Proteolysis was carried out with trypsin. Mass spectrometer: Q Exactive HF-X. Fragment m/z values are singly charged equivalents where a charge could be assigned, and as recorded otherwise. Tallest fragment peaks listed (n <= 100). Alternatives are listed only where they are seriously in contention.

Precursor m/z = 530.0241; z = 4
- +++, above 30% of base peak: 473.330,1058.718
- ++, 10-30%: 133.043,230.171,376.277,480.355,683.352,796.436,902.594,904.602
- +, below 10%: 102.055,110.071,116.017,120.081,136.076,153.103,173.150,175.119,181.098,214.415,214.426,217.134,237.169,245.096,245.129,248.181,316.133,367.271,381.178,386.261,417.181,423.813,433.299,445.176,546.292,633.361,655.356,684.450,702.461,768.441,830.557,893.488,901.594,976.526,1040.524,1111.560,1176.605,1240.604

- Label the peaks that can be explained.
  Imm-E = 102.055, Imm-H = 110.071, Imm-F = 120.081, Imm-C(cam) = 133.043, tag ion = 230.171, y2^2 = 237.169, internal PM(ox)A = 316.133, y1 = 376.277, b2 = 386.261, internal PM(ox)AE = 445.176, y2 = 473.330, b3 = 546.292, y3 = 633.361, a4 = 655.356, b4 = 683.352, a5 = 768.441, b5 = 796.436, b6 = 893.488, b7-CH4SO = 976.526, b7 = 1040.524, b8 = 1111.560, b9-CH4SO = 1176.605, b9 = 1240.604

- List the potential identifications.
  - (tmt)-GVC(cam)HIPM(ox)AEPFC(cam)PK(tmt) 99%

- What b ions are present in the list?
  b2, b3, b4, b5, b6, b7, b8 and b9.